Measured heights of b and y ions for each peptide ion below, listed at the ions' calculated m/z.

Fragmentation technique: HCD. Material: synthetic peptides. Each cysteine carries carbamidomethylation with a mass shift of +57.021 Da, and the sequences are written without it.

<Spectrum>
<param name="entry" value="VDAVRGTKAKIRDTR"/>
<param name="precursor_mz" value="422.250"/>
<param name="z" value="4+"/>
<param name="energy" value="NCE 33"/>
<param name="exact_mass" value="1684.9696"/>
<mass>175.119 215.103 276.167 430.259 434.597 467.620 491.299 529.641 573.341</mass>
<relInt>4.0 3.0 44.0 2.0 1.0 3.0 39.0 100.0 3.0</relInt>
<ann>"y1" "b2" "y2" "y7^2" "y11^3" "y12^3" "y13^3" "y14^3" "y10^2"</ann>
</Spectrum>

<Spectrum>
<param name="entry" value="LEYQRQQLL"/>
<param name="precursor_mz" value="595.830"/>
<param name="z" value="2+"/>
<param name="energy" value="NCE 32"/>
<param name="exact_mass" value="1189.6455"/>
<mass>132.102 243.134 245.186 406.197 409.711 473.741 474.767 530.283 657.404 690.357 785.463 818.416 946.474 948.526 1059.558 1077.569</mass>
<relInt>8.0 67.0 15.0 4.0 7.0 14.0 2.0 3.0 22.0 10.0 29.0 21.0 48.0 100.0 10.0 24.0</relInt>
<ann>"y1" "b2" "y2" "b3" "b6^2" "b7^2" "y7^2" "b8^2" "y5" "b5" "y6" "b6" "b7" "y7" "b8" "y8"</ann>
</Spectrum>

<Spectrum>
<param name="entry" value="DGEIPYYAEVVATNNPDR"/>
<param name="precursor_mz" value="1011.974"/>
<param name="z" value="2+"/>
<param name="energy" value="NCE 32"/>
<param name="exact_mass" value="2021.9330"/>
<mass>173.056 175.119 302.098 387.199 415.182 501.242 512.235 615.284 675.298 716.332 787.369 804.886 838.362 861.428 886.438 985.506 1038.442 1114.549 1137.510 1185.586 1348.649 1511.713 1608.765</mass>
<relInt>12.0 9.0 70.0 15.0 9.0 4.0 2.0 7.0 2.0 14.0 36.0 8.0 3.0 1.0 38.0 25.0 1.0 25.0 1.0 39.0 32.0 13.0 100.0</relInt>
<ann>"b2" "y1" "b3" "y3" "b4" "y4" "b5" "y5" "b6" "y6" "y7" "y14^2" "b7" "y15^2" "y8" "y9" "b9" "y10" "b10" "y11" "y12" "y13" "y14"</ann>
</Spectrum>

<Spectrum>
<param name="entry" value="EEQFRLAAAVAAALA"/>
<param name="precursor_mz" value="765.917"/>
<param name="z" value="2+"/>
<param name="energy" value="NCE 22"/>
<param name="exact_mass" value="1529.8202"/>
<mass>203.139 274.176 345.213 416.250 508.762 515.319 558.296 593.814 629.333 664.852 721.394 874.442 945.479 1016.516 1115.584 1186.621 1257.659 1328.696</mass>
<relInt>7.0 3.0 2.0 6.0 5.0 2.0 16.0 48.0 98.0 100.0 17.0 2.0 2.0 5.0 9.0 3.0 3.0 6.0</relInt>
<ann>"y2" "y3" "y4" "y5" "b9^2" "y6" "b10^2" "b11^2" "b12^2" "b13^2" "b14^2" "b7" "b8" "b9" "b10" "b11" "b12" "b13"</ann>
</Spectrum>

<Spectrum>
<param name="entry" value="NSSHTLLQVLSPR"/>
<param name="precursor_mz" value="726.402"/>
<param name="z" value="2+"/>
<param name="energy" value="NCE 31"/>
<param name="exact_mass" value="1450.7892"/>
<mass>175.119 202.082 272.172 289.114 359.204 426.173 472.288 527.221 571.356 582.348 625.864 640.305 669.380 699.415 753.389 812.499 881.448 925.583 980.516 1026.631 1093.600 1163.690 1180.632 1250.722</mass>
<relInt>5.0 14.0 19.0 2.0 37.0 23.0 19.0 27.0 25.0 43.0 16.0 17.0 12.0 50.0 13.0 64.0 10.0 69.0 9.0 100.0 7.0 22.0 3.0 8.0</relInt>
<ann>"y1" "b2" "y2" "b3" "y3" "b4" "y4" "b5" "y5" "y10^2" "y11^2" "b6" "y12^2" "y6" "b7" "y7" "b8" "y8" "b9" "y9" "b10" "y10" "b11" "y11"</ann>
</Spectrum>

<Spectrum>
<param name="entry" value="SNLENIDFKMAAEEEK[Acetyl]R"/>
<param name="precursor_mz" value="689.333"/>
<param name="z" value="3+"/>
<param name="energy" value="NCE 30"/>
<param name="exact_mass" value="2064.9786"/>
<mass>175.119 202.082 315.166 345.224 444.209 474.267 567.285 603.310 640.819 671.336 698.332 732.352 754.874 803.389 811.896 874.427 876.417 932.959 1005.467 1133.562 1280.630 1395.657</mass>
<relInt>17.0 100.0 21.0 17.0 4.0 7.0 20.0 25.0 36.0 15.0 29.0 34.0 17.0 53.0 60.0 62.0 57.0 44.0 57.0 20.0 6.0 6.0</relInt>
<ann>"y1" "b2" "b3" "y2" "b4" "y3" "y9^2" "y4" "y10^2" "b6" "y11^2" "y5" "y12^2" "y6" "y13^2" "y7" "y14^2" "y15^2" "y8" "y9" "y10" "y11"</ann>
</Spectrum>

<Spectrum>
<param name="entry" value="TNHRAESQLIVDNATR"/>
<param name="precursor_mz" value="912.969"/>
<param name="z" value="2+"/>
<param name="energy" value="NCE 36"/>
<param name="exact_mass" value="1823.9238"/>
<mass>175.119 353.157 461.247 462.718 509.258 519.260 576.274 675.342 682.849 709.338 788.426 805.424 901.510 924.428 1029.569 1037.512 1116.601 1150.596 1245.643 1316.680 1364.692</mass>
<relInt>40.7 3.7 100.0 14.8 7.4 14.8 7.4 14.8 3.7 14.8 14.8 18.5 7.4 3.7 3.7 14.8 25.9 7.4 11.1 22.2 40.7</relInt>
<ann>"y1" "b3" "y4" "b8^2" "b4" "b9^2" "y5" "y6" "b12^2" "b6" "y7" "y14^2" "y8" "b8" "y9" "b9" "y10" "b10" "y11" "y12" "b12"</ann>
</Spectrum>

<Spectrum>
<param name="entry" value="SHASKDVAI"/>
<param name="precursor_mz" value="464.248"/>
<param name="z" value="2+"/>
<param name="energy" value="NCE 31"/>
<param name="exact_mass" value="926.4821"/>
<mass>132.102 203.139 225.098 296.135 313.648 363.182 420.732 626.289 703.398 725.358 796.395</mass>
<relInt>25.0 28.0 100.0 21.0 9.0 11.0 14.0 21.0 26.0 24.0 14.0</relInt>
<ann>"y1" "y2" "b2" "b3" "b6^2" "b7^2" "y8^2" "b6" "y7" "b7" "b8"</ann>
</Spectrum>

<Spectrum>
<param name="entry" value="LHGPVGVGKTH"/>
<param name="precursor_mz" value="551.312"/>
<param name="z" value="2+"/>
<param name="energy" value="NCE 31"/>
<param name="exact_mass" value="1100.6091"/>
<mass>156.077 251.150 257.124 308.172 426.240 442.241 494.770 504.293 561.314 598.331 660.383 697.399 794.452 845.499 851.473</mass>
<relInt>77.0 100.0 15.0 24.0 5.0 12.0 61.0 6.0 4.0 14.0 10.0 4.0 20.0 8.0 95.0</relInt>
<ann>"y1" "b2" "y2" "b3" "y9^2" "y4" "y10^2" "b5" "b6" "y6" "b7" "y7" "y8" "b9" "y9"</ann>
</Spectrum>